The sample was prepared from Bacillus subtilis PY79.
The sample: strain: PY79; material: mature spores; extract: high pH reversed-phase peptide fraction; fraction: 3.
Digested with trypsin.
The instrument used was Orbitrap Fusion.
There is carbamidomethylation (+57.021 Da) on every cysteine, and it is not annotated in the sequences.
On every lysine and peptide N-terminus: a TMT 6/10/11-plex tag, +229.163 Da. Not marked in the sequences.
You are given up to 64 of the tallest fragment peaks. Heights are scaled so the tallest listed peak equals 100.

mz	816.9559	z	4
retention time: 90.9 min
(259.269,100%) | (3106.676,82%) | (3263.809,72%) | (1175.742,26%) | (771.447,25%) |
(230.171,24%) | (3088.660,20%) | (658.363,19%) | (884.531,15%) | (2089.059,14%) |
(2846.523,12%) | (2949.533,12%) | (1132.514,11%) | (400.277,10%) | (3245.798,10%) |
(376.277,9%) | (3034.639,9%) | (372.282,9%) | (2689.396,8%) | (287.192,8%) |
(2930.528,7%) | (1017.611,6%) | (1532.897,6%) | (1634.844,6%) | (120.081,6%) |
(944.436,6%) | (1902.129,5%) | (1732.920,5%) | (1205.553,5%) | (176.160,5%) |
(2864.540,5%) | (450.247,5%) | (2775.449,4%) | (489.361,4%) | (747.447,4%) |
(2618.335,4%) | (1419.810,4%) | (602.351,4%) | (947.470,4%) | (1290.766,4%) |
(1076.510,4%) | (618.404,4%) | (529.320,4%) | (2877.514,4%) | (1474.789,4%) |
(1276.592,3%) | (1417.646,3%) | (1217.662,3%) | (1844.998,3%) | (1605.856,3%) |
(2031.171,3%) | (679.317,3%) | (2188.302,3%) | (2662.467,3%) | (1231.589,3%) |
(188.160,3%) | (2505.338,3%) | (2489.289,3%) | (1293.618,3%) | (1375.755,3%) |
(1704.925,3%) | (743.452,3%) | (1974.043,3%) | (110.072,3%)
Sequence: GLW[+15.9949]SEEEEAKVIEDAKEEIK (90%)
Precursor mass error: -0.1 ppm
Matched intensity: 21%
Cleavages seen: 15 of 19
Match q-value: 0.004
Protein's organism: Bacillus subtilis
Precursor neutral mass: 3263.794 Da
Matched peaks: 230.171 = tag ion | 287.192 = b1 | 372.282 = a2 | 376.277 = y1 | 400.277 = b2 | 489.361 = y2 | 602.351 = b3 | 618.404 = y3 | 747.447 = y4 | 947.470 = b6 | 1076.510 = b7 | 1175.742 = y6 | 1205.553 = b8 | 1276.592 = b9 | 1290.766 = y7 | 1419.810 = y8 | 1532.897 = y9 | 1704.925 = a11 | 1732.920 = b11